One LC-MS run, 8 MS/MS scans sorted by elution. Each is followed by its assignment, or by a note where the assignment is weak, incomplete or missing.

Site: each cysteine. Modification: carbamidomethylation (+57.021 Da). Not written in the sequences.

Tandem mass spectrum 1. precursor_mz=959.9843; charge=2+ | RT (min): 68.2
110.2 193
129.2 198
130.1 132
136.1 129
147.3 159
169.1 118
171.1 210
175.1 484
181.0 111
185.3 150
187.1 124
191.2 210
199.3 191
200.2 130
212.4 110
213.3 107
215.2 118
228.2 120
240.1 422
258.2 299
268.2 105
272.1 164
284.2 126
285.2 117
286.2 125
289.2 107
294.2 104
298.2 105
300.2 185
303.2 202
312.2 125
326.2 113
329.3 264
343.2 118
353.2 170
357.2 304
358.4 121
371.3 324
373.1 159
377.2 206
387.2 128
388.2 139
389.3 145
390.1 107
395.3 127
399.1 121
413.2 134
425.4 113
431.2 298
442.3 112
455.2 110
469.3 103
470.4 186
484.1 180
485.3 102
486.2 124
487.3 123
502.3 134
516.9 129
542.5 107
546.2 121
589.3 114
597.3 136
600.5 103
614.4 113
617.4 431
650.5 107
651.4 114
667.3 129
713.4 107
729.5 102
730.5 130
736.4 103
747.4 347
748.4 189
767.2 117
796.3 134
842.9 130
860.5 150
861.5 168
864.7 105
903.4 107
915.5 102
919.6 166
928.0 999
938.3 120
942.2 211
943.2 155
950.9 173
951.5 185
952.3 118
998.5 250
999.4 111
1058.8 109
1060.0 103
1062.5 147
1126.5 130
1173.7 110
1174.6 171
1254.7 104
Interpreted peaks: 175.1 y1 +R; 303.2 y2 +Q; 431.2 y3 +Q; 730.5 y5 +IW; 861.5 y6 +M; 1174.6 y9 +QGQ; 187.1 b2 +VS; 258.2 b3 +A; 357.2 b4 +V; 470.4 b5 +L; 286.2 y2-NH3; 713.4 y5-NH3; 169.1 b2-H2O; 240.1 b3-H2O; 329.3 a4; 442.3 a5; 589.3 a6; 617.4 y4 or b6
Candidate sequences:
1. VSAVLM[Oxidation]QQGQMIWQQR [favoured]
2. VSAVLMQQGQM[Oxidation]IWQQR [outside chance]
These differ only in where the modification sits.
Measured neutral mass: 1917.954 Da

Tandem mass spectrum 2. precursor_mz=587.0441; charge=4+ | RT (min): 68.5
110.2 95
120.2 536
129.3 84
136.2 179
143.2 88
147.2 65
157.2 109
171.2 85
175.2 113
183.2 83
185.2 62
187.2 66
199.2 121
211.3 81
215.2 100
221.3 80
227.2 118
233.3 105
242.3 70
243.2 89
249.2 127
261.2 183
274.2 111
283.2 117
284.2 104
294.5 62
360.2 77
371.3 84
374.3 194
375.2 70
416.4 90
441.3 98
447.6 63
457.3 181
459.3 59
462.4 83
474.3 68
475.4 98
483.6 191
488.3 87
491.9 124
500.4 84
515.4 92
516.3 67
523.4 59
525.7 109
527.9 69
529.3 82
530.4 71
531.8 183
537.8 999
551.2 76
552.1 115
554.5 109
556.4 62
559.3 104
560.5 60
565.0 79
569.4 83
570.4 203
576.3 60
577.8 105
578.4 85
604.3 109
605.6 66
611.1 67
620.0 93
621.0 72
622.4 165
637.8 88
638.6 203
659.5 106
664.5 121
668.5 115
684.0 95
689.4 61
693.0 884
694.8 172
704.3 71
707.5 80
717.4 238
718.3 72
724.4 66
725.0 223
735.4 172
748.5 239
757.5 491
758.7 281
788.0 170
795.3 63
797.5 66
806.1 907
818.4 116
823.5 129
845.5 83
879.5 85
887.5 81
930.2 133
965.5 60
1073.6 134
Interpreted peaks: 175.2 y1 +R; 441.3 y3 +HE; 221.3 y3^2+; 554.5 y4 +L; 717.4 y5 +Y; 845.5 y6 +K; 491.9 y7^2+ +H; 556.4 y8^2+ +E; 664.5 y10^2+ +SE; 693.0 y11^2+ +G; 757.5 y12^2+ +E; 806.1 y13^2+ +P; 537.8 y13^3+; 879.5 y14^2+ +F; 930.2 y15^2+ +T; 211.3 b2 +LP; 374.3 b3 +Y; 735.4 b6 +ITF; 157.2 y1-H2O; 965.5 y7-NH3; 570.4 b5-H2O; 183.2 a2; 459.3 a4; 110.2 imm. H; 120.2 imm. F; 136.2 imm. Y; 375.2 b3 isotope; 718.3 y5 isotope
Candidate sequences:
1. LPYITFPEGSEEHKYLHER [secure]
Measured neutral mass: 2344.147 Da

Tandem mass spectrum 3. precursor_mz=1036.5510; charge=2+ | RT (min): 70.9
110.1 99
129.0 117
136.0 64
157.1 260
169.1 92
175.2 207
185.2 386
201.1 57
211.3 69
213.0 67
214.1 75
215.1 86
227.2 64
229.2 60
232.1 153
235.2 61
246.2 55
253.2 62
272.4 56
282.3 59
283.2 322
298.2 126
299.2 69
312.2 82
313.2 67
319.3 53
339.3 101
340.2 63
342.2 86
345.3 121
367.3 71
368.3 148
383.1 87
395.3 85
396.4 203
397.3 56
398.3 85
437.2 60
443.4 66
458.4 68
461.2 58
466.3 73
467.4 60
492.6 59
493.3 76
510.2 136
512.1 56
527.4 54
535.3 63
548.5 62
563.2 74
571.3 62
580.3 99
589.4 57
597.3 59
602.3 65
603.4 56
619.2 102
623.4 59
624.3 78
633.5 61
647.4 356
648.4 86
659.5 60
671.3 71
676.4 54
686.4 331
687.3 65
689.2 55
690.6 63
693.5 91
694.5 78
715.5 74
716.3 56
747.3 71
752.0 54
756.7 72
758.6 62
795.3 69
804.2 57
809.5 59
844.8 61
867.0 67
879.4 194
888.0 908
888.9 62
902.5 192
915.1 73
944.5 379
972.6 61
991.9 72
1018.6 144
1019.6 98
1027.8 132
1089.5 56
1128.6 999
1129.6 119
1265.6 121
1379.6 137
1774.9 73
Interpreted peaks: 175.2 y1 +R; 232.1 y2 +G; 345.3 y3 +I; 458.4 y4 +I; 589.4 y5 +M; 686.4 y6 +P; 902.5 y8 +SE; 1128.6 y10 +PE; 1265.6 y11 +H; 1379.6 y12 +N; 1774.9 y16; 888.0 y16^2+; 185.2 b2 +AI; 298.2 b3 +I; 395.3 b4 +P; 466.3 b5 +A; 580.3 b6 +N; 693.5 b7 +I; 944.5 b9 +NH; 214.1 y2-H2O; 215.1 y2-NH3; 571.3 y5-H2O; 563.2 b6-NH3; 676.4 b7-NH3; 367.3 a4; 157.1 a2 or y1-H2O; 1027.8 precursor-H2O^2+; 110.1 imm. H; 687.3 y6 isotope; 1129.6 y10 isotope
Candidate sequences:
1. AIIPANINHPESEPMIIGR [secure]
Measured neutral mass: 2071.087 Da

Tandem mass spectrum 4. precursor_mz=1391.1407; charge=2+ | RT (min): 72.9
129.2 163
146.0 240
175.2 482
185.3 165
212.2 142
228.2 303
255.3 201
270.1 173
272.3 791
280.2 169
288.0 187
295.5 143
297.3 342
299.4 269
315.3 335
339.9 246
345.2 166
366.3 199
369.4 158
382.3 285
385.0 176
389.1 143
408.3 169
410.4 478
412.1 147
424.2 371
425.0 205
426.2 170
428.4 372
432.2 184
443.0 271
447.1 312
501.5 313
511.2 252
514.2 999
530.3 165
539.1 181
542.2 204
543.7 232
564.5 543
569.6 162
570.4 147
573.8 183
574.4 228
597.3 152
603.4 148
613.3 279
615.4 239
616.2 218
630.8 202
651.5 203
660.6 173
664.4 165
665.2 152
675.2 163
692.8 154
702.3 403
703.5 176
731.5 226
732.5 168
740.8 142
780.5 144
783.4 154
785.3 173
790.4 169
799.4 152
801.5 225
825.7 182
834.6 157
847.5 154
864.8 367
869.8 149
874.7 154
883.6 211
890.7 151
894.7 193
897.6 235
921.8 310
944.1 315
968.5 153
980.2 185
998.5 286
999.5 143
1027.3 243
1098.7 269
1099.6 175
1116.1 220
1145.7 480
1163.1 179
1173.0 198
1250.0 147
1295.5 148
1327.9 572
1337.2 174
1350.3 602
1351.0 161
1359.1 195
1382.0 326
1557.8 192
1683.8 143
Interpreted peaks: 175.2 y1 +R; 272.3 y2 +P; 514.2 y5 +AGN; 613.3 y6 +V; 897.6 y9 +GNI; 998.5 y10 +T; 1145.7 y11 +M[Oxidation]; 874.7 y16^2+; 1027.3 y19^2+ +FTG; 315.3 b4; 428.4 b5 +I; 255.3 y2-NH3; 369.4 y3-NH3; 297.3 b4-H2O; 410.4 b5-H2O; 1382.0 precursor-H2O^2+; 999.5 y10 isotope
Candidate sequences:
1. EAGGIVSDFTGGHNYMM[Oxidation]TGNIVAGNPR [favoured]
2. EAGGIVSDFTGGHNYM[Oxidation]MTGNIVAGNPR [outside chance]
These differ only in where the modification sits.
Measured neutral mass: 2780.267 Da

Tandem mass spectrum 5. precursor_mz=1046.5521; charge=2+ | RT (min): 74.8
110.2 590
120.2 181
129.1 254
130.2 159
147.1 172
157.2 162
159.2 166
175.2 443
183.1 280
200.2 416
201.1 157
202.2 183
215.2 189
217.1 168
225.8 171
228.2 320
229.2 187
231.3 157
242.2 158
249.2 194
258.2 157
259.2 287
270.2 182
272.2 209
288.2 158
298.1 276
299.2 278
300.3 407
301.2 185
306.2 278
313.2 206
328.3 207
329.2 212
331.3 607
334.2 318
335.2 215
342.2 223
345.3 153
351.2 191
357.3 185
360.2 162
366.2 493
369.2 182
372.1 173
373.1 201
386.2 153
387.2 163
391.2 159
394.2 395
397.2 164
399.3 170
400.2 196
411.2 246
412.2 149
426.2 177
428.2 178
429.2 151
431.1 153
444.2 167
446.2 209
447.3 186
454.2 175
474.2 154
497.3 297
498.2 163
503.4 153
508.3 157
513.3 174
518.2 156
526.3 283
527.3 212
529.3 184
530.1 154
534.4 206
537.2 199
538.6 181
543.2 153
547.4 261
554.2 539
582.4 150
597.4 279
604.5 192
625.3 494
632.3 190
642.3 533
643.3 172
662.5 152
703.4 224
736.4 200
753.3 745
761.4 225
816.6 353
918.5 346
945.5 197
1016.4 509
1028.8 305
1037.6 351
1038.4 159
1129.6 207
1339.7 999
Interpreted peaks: 175.2 y1 +R; 288.2 y2 +L; 446.2 y4 +GT; 547.4 y5 +T; 703.4 y7 +GV; 816.6 y8 +L; 945.5 y9 +E; 1016.4 y10 +A; 1129.6 y11 +L; 1339.7 y13 +PL; 918.5 y17^2+; 129.1 b2 +AG; 394.2 b4 +QH; 554.2 b5 +C; 625.3 b6 +A; 753.3 b7 +Q; 157.2 y1-H2O; 270.2 y2-H2O; 428.2 y4-H2O; 529.3 y5-H2O; 537.2 b5-NH3; 736.4 b7-NH3; 366.2 a4; 526.3 a5; 1037.6 precursor-H2O^2+; 110.2 imm. H
Candidate sequences:
1. AGQHCAQPLLAELGVTGTLR [secure]
Measured neutral mass: 2091.090 Da

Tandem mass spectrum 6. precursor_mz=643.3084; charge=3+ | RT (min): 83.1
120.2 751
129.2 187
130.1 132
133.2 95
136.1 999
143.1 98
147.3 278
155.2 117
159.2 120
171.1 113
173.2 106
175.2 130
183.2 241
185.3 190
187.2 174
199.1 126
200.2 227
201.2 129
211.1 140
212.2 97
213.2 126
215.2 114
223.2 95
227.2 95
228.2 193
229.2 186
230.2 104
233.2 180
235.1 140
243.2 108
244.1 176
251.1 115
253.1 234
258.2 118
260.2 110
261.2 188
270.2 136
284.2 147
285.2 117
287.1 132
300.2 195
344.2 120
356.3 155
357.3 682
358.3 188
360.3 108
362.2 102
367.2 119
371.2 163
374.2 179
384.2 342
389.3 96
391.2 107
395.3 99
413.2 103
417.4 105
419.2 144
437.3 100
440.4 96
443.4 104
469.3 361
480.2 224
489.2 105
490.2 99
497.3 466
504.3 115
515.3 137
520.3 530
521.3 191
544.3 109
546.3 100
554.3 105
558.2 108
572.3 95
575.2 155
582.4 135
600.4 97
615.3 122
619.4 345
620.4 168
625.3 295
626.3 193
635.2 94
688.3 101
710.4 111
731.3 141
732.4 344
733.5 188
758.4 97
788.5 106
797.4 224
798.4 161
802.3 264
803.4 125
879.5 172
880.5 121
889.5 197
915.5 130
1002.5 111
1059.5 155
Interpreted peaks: 147.3 y1 +K; 260.2 y2 +I; 357.3 y3 +P; 520.3 y4 +Y; 619.4 y5 +V; 732.4 y6 +L; 879.5 y7 +F; 437.3 b4; 243.2 y2-NH3; 199.1 b2-H2O; 362.2 b3-H2O; 419.2 b4-H2O; 120.2 imm. F; 136.1 imm. Y; 358.3 y3 isotope; 521.3 y4 isotope; 620.4 y5 isotope; 733.5 y6 isotope; 880.5 y7 isotope
Candidate sequences:
1. ESYGYNGDYFLVYPIK [secure]
Measured neutral mass: 1926.903 Da

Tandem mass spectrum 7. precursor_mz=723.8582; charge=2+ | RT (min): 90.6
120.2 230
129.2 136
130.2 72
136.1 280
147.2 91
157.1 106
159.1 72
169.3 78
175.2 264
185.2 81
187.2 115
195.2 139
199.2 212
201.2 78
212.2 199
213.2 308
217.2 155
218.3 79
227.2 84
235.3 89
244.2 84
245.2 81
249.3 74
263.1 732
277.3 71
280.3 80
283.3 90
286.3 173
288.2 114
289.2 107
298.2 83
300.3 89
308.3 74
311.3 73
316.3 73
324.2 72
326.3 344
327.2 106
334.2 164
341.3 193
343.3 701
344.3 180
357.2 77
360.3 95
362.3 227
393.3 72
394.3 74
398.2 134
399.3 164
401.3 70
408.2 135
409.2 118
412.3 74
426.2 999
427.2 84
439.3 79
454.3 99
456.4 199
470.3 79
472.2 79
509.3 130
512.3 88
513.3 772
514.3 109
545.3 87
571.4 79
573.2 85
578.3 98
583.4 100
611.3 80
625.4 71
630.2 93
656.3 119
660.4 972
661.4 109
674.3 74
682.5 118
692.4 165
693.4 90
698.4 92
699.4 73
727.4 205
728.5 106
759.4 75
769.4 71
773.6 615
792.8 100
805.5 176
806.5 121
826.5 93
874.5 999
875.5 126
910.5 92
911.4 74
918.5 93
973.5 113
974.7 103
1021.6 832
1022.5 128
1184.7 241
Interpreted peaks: 175.2 y1 +R; 343.3 y3 +PA; 456.4 y4 +L; 513.3 y5 +G; 660.4 y6 +F; 773.6 y7 +L; 874.5 y8 +T; 1021.6 y9 +F; 1184.7 y10 +Y; 263.1 b2 +M[Oxidation]D; 426.2 b3 +Y; 573.2 b4 +F; 674.3 b5 +T; 157.1 y1-H2O; 326.3 y3-NH3; 439.3 y4-NH3; 408.2 b3-H2O; 656.3 b5-H2O; 769.4 b6-H2O; 973.5 b8-H2O; 398.2 a3; 545.3 a4; 759.4 a6; 120.2 imm. F; 136.1 imm. Y; 427.2 b3 isotope; 514.3 y5 isotope; 661.4 y6 isotope; 875.5 y8 isotope; 1022.5 y9 isotope
Candidate sequences:
1. M[Oxidation]DYFTLFGLPAR [secure]
Measured neutral mass: 1445.702 Da

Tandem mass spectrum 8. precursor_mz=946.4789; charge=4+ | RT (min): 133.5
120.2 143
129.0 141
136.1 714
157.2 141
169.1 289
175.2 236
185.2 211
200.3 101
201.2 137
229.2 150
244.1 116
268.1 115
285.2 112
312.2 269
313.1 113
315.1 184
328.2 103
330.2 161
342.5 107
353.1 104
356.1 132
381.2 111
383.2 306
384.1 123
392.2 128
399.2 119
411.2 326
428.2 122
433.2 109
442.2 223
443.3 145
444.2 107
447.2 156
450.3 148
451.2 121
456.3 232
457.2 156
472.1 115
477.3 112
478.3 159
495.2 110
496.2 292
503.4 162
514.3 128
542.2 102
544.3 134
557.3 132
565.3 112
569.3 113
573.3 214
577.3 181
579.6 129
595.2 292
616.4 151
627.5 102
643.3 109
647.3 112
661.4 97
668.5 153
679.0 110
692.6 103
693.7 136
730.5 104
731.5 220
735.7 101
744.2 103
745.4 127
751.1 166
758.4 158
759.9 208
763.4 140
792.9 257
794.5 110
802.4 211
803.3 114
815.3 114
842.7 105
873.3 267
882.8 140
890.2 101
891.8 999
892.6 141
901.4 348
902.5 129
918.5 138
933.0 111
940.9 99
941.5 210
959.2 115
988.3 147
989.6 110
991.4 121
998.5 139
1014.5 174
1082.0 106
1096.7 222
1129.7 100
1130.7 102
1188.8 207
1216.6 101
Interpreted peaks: 496.2 y4; 595.2 y5 +V; 758.4 b7; 229.2 a2 or b4^2+; 136.1 imm. Y
Candidate sequences:
1. QQEALGMVETKGLTAAIEAADAMVKSANVM[Oxidation]LVGYEK [outside chance]
2. QQEALGMVETKGLTAAIEAADAM[Oxidation]VKSANVMLVGYEK [outside chance]
These differ only in where the modification sits.
Measured neutral mass: 3781.886 Da

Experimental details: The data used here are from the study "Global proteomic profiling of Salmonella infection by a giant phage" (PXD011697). Biological source: Salmonella phage SPN3US. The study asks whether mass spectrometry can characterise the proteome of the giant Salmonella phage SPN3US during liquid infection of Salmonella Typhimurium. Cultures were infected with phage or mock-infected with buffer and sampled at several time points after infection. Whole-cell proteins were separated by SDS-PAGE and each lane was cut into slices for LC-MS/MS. Sample conditions: material: cells; medium: M9CA medium with glucose. Peptides were generated by digestion with trypsin. The instrument was Orbitrap Fusion Lumos. Expect fragment mass errors of up to 0.5 m/z.